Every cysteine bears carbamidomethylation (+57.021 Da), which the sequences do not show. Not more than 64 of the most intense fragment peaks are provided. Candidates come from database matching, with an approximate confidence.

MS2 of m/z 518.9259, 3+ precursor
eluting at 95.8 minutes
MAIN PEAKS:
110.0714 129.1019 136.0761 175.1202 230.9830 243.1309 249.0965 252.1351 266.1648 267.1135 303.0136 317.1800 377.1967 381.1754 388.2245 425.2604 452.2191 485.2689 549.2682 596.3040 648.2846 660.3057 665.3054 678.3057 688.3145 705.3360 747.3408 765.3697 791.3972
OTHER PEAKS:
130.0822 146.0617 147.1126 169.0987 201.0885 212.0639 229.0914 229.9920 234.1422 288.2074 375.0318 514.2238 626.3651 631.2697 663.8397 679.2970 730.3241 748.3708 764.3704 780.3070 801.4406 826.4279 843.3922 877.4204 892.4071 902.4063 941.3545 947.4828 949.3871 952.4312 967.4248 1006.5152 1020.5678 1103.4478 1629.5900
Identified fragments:
549.2682: y5
110.0714: imm H
485.2689: y5-CH4SO
791.3972: y7
665.3054: b6
660.3057: y6-H2O
747.3408: b7-NH3
129.1019: y1-H2O
452.2191: y4
678.3057: y6
381.1754: y3
317.1800: y3-CH4SO
648.2846: b6-NH3
234.1422: y2
212.0639: b2-NH3
147.1126: y1
229.0914: b2
764.3704: b7
663.8397: y12++
947.4828: y9
169.0987: PA internal
1006.5152: b9
Rank 1: NNLEHGVIEPAM(ox)SK
Reliability: confident
PTMs: oxidation on M12; Chemical formula: C65H107N19O23S; Calculated monoisotopic mass: 1553.7508 Da; Error: +3.3 ppm; Intensity explained: 55%; Precursor neutral mass: 1553.756 Da

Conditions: Protein digestion was performed with trypsin. The instrument in this experiment was TripleTOF 5600.